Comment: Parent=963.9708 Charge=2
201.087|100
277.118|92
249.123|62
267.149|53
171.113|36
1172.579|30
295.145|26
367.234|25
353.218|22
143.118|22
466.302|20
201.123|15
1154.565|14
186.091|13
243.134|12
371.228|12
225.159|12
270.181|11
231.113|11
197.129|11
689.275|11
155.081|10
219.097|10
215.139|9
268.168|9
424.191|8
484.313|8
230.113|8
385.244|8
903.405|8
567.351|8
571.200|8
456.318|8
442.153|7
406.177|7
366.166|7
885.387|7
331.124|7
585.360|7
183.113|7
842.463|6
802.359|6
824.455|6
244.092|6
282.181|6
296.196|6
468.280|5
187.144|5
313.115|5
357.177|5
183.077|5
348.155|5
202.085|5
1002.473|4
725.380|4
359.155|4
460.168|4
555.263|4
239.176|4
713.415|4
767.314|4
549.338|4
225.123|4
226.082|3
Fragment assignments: y_2 +EA (219.097); y_3 +F (366.166); b_2 +AV (171.113); b_3 +V (270.181); b_4 +T (371.228); b_5 +L (484.313); b_6 +T (585.360); b_7 +Q (713.415); b_8 +E (842.463); b_11 +SNE (1172.579); y_2-H2O (201.087); y_3-H2O (348.155); b_4-H2O (353.218); b_5-H2O (466.302); b_6-H2O (567.351); b_8-H2O (824.455); b_11-H2O (1154.565); a_2 (143.118); a_5 (456.318); int(ESN-H2O) (313.115); int(ESN) (331.124); int(NEI) (357.177); int(TQE) (359.155); int(ESNE) (460.168)
Suggested sequence: AVVTLTQESNEIEFFEA [99%]
Modifications: none; Molecular formula: C86H131N19O31; Calculated monoisotopic mass: 1925.9258 Da; Share of listed intensity explained: 41%; Bonds covered: 10 of 16; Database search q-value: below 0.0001; Species: Priestia megaterium

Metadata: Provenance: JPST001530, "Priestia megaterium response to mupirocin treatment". The sample was sourced from Priestia megaterium NBRC 15308 = ATCC 14581. The study examines the expression of two isoleucyl-tRNA synthetase genes (ileS1, constitutive; ileS2, stress-induced and conferring mupirocin resistance) in Priestia megaterium. Cells were grown under control conditions and with mupirocin, and their proteomes were analysed. Sample conditions: strain: NBRC 15308 (ATCC 14581). Digestion: trypsin. Spectrometer: Q Exactive.